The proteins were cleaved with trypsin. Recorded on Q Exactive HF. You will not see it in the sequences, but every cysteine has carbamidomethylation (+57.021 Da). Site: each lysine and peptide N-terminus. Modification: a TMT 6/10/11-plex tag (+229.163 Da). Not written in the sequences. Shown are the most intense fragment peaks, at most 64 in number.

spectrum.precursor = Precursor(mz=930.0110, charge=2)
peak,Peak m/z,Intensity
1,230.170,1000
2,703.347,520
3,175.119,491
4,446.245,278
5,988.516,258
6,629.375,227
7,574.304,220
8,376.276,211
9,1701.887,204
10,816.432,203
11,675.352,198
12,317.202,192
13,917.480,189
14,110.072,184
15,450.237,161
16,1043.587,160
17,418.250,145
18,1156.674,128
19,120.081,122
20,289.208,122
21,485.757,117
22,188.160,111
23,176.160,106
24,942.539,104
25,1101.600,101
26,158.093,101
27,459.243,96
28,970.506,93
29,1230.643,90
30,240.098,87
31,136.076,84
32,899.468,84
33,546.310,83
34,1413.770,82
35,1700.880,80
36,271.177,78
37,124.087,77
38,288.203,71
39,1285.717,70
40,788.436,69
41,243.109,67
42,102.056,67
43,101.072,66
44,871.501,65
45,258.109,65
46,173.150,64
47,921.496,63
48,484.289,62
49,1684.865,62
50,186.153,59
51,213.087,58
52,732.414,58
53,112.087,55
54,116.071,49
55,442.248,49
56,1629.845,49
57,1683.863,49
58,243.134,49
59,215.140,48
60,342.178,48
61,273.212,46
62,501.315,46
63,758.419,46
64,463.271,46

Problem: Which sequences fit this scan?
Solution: SEQEITALEQNVIR
Posterior probability: 0.99

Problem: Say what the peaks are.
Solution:
y1 175.119
y2 288.203
y4 501.315
y5 629.375
y6 758.419
y7 871.501
y8 942.539
y9 1043.587
y10 1156.674
y11 1285.717
y12 1413.770
b1 317.202
b2 446.245
b3 574.304
b4 703.347
b5 816.432
b6 917.480
b7 988.516
b8 1101.600
b9 1230.643
y1-NH3 158.093
y2-NH3 271.177
y4-NH3 484.289
b6-H2O 899.468
b7-H2O 970.506
a1 289.208
a2 418.250
a3 546.310
a4 675.352
a5 788.436
precursor-NH3++ 921.496
int. IT 215.140
int. EQ-H2O 240.098
int. QN 243.109
int. EI 243.134
int. EQ 258.109
int. QNV 342.178
immonium Q 101.072
immonium E 102.056
immonium R-NH3 112.087
intact tag 230.170

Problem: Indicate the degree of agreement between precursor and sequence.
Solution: Using the theoretical m/z of 930.0072, one obtains an error of +4.1 ppm.

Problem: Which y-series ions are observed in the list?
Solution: y1, y2, y4, y5, y6, y7, y8, y9, y10, y11 and y12.

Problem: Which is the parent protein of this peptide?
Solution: Isoform 2 of Leucine-rich repeat flightless-interacting protein 1 (Lrrfip1, Q3UZ39-2), residues 547 to 560; number of other genes with the same peptide: 2.